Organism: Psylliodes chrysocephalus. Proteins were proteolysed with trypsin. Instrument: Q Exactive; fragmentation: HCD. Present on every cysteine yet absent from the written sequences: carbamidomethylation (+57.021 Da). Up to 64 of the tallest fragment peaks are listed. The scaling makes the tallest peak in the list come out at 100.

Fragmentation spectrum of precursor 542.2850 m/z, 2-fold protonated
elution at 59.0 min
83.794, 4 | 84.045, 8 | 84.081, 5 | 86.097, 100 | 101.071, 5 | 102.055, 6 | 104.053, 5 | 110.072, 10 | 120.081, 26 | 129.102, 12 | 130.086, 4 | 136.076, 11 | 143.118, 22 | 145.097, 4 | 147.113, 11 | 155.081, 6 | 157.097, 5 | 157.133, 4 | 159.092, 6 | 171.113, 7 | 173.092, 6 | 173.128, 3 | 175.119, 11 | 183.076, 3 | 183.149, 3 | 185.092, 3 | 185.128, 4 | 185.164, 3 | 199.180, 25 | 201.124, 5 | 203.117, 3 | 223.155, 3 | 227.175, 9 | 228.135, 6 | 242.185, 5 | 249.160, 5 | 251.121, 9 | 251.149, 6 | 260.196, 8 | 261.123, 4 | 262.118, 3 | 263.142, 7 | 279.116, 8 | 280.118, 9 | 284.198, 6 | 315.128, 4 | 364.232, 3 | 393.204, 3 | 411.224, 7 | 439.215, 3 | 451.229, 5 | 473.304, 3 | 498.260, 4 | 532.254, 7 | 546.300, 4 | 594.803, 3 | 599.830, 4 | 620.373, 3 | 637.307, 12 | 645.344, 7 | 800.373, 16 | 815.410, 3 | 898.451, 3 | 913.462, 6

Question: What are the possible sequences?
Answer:
  GIIYWFER (confidence 0.98)

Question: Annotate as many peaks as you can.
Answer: 84.045 -> E-H2O immonium, 86.097 -> L/I immonium, 102.055 -> E immonium, 120.081 -> F immonium, 136.076 -> Y immonium, 143.118 -> a2+, 159.092 -> W immonium, 171.113 -> b2+, 175.119 -> y1+, 199.180 -> int(II-CO), 227.175 -> int(II), 284.198 -> b3+, 451.229 -> y3+, 637.307 -> y4+, 800.373 -> y5+, 913.462 -> y6+

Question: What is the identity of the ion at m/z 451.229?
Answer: Assignment for m/z 451.229: y3+, i.e. the last 3 residues (FER), charge 1+.

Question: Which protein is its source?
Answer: Motile sperm domain-containing protein 2 (PSYICH_LOCUS6164, A0A9P0CT26), residues 132 to 139.

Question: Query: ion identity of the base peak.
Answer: m/z 86.097 is identified as L/I immonium, representing the immonium ion of leucine or isoleucine.